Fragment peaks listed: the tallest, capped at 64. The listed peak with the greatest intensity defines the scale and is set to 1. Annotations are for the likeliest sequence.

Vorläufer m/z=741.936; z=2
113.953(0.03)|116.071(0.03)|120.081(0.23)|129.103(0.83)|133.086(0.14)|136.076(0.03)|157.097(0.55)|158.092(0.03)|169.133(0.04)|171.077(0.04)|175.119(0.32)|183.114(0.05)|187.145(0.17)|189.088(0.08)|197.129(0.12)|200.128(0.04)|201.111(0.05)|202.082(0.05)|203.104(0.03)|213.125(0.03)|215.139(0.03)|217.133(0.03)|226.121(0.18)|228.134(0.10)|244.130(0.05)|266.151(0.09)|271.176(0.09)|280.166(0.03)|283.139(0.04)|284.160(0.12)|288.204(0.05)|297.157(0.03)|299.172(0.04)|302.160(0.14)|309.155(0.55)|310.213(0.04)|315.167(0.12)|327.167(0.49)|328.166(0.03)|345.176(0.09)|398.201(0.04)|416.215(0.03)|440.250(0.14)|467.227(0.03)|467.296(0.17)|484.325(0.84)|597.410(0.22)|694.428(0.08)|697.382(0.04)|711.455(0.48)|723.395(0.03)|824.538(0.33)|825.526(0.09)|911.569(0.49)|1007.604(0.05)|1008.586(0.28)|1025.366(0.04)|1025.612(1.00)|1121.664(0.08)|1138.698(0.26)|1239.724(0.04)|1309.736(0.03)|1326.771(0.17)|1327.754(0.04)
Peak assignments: {"y1+": 175.119, "y2+": 288.204, "y4+": 484.325, "y5+": 597.410, "y6+": 711.455, "y7+": 824.538, "y8+": 911.569, "y9+": 1025.612, "y10+": 1138.698, "y12+": 1326.771, "b1+": 157.097, "b2+": 244.130, "b3+": 345.176, "y1-NH3+": 158.092, "y2-NH3+": 271.176, "y4-NH3+": 467.296, "y6-NH3+": 694.428, "y9-H2O+": 1007.604, "y9-NH3+": 1008.586, "y10-NH3+": 1121.664, "b2-H2O+": 226.121, "b3-H2O+": 327.167, "b4-H2O+": 440.250, "a1+": 129.103, "int(PV-CO)": 169.133, "int(ST-H2O)": 171.077, "int(TL-CO)": 187.145, "int(ST)": 189.088, "int(PV)": 197.129, "int(NS)": 202.082, "int(TL)": 215.139, "int(LN)": 228.134, "int(LNS-H2O)": 297.157, "int(LPV)": 310.213, "int(LNS)": 315.167, "int(STLN)": 416.215}
Candidates, best first: {"(+43.01)-ISTLNSLNLPVLR": "90%"}
Theoretical neutral mass: 1481.8566 Da
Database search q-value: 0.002
Observed mass: 1481.857 Da

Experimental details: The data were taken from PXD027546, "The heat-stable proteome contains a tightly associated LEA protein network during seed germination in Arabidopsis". Sample source (organism): Arabidopsis thaliana. Sample details: strain: Col-0; genotype: wild type; extract: heat-stable protein fraction. Proteins were subjected to digestion with trypsin. Fragmentation: HCD; instrument: Q Exactive HF.